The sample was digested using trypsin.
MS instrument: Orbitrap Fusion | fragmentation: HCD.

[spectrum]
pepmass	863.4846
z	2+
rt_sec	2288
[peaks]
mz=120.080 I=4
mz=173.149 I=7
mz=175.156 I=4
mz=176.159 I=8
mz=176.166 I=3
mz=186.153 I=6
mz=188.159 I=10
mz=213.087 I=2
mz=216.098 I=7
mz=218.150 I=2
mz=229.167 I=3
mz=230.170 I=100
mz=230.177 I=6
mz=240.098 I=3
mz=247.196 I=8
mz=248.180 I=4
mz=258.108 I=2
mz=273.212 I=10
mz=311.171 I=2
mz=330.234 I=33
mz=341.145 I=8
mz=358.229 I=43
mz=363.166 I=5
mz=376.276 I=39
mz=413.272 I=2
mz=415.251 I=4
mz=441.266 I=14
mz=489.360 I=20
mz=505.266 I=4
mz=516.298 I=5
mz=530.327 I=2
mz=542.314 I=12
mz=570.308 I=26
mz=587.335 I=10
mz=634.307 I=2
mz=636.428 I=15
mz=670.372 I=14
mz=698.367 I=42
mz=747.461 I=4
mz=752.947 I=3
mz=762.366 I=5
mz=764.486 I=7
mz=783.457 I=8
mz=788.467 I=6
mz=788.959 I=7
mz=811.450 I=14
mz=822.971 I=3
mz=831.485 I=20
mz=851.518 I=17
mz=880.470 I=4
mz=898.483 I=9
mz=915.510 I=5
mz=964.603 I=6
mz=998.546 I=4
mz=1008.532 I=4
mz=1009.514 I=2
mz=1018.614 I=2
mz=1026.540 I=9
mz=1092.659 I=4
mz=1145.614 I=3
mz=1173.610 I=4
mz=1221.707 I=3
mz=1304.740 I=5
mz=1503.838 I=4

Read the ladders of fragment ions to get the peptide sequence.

The precursor, m/z 863.4846 with charge state 2+, has neutral mass 1724.955 Da.

We read the y series from the C-terminus, starting from water plus a proton (19.018):
y1 376.276: +357.258 = K(+229.16)
y2 489.360: +113.084 = L/I
y3 636.428: +147.068 = F
y4 764.486: +128.058 = Q
y5 851.518: +87.032 = S
y6 964.603: +113.085 = L/I
y7 1092.659: +128.056 = Q
y8 1221.707: +129.048 = E
What remains between the final y ion and the whole peptide (MH+)? 504.25 = a gap that may be M(+15.99) + Q, after taking off the terminal +229.16 (this step gives no order)

b series, N-terminal end first, starting from the mass of a proton (1.007):
b1 358.229: +357.222 = Q with the terminal +229.16
b2 505.266: +147.037 = M(+15.99)
b3 634.307: +129.041 = E
b4 762.366: +128.059 = Q

Sequence matched: [TMT6plex]-QM[Oxidation]EQISQFLK[TMT6plex] (theoretical mass 1724.954 Da). Note that the steps do not separate L from I.

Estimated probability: 0.99
What each peak is: [(230.170, "whole tag"), (358.229, "b(1)"), (698.367, "b(4)-64"), (376.276, "y(1)"), (330.234, "a(1)"), (570.308, "b(3)-64"), (489.360, "y(2)"), (831.485, "parent-64(2+)"), (851.518, "y(5)"), (636.428, "y(3)"), (811.450, "b(5)-64"), (441.266, "b(2)-64"), (1026.540, "b(7)-64"), (898.483, "b(6)-64"), (764.486, "y(4)"), (964.603, "y(6)"), (762.366, "b(4)"), (1304.740, "y(9)-64"), (363.166, "int SQF"), (1092.659, "y(7)"), (1173.610, "b(8)-64"), (747.461, "y(4)-17"), (120.080, "immonium F"), (505.266, "b(2)"), (1221.707, "y(8)"), (634.307, "b(3)")]